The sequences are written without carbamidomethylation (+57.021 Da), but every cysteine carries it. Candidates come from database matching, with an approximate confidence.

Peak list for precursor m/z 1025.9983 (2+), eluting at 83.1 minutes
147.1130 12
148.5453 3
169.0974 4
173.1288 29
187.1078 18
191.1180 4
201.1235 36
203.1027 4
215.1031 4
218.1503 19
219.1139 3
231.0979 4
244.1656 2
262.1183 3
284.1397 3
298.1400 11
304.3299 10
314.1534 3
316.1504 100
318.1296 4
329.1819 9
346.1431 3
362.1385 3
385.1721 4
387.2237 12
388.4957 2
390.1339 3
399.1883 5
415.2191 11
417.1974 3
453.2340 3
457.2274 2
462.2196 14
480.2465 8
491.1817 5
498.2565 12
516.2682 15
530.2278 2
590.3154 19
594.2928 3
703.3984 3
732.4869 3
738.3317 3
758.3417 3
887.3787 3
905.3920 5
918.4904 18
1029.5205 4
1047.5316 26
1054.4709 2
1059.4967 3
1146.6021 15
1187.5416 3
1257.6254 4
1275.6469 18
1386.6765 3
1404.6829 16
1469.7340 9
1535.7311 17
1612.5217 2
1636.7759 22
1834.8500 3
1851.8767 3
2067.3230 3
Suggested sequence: SLDVTMEEVESQIKDEAK
Certainty: very high
Calculated monoisotopic mass: 2049.9776 Da
Error: +2.2 ppm
Neutral mass: 2049.982 Da
Marked peaks: y1 147.11 | y2 218.15 | y4 462.22 | y5 590.32 | y6 703.40 | y8 918.49 | y9 1047.53 | y10 1146.60 | y11 1275.65 | y12 1404.68 | y13 1535.73 | y14 1636.78 | b2 201.12 | b3 316.15 | b4 415.22 | b5 516.27 | b8 905.39 | y3-H2O 329.18 | y9-H2O 1029.52 | y11-H2O 1257.63 | y12-H2O 1386.68 | b3-H2O 298.14 | b5-H2O 498.26 | b7-H2O 758.34 | b8-H2O 887.38 | a2 173.13 | a4 387.22 | internal DV-CO 187.11 | internal DV 215.10 | internal TME 362.14 | internal MEE 390.13 | internal TMEE 491.18

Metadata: The proteins had been digested by trypsin. Instrument for these spectra: Q Exactive.